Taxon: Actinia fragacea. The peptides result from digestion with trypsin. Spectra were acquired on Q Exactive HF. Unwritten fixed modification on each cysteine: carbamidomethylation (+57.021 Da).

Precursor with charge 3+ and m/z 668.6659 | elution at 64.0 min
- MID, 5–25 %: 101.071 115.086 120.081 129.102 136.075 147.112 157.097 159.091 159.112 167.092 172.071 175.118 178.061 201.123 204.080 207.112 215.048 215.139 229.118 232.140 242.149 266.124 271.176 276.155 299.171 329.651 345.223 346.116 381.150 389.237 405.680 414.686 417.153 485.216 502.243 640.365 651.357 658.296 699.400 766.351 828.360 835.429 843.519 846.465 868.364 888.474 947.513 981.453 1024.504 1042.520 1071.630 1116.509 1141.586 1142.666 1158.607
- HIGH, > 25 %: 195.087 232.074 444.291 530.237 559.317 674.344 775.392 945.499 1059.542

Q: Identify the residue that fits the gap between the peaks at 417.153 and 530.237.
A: Peak-to-peak difference 113.084; matches leucine or isoleucine (L/I), residue mass 113.084.

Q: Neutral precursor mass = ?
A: Computed: 2002.976 Da. Method: (m/z − 1.00728) × 3.

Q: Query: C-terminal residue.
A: R = arginine.

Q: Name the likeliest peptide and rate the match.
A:
#1 ACGGAIQTSVNGLTDDVLGR	99%

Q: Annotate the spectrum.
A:
101.071  immonium Q
172.071  int. NG
175.118  y1
204.080  a2
215.139  int. LT
232.074  b2
232.140  y2
242.149  int. IQ
299.171  int. GGAI
345.223  y3
346.116  b4
417.153  b5
444.291  y4
502.243  a6
530.237  b6
559.317  y5
658.296  b7
674.344  y6
775.392  y7
828.360  b9-H2O
888.474  y8
945.499  y9
1042.520  y10-NH3
1059.542  y10
1116.509  b12
1141.586  y11-NH3
1158.607  y11

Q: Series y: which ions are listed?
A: y1, y2, y3, y4, y5, y6, y7, y8, y9, y10 and y11.

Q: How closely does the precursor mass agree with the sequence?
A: The error is +0.8 ppm, given a calculated m/z of 668.6653.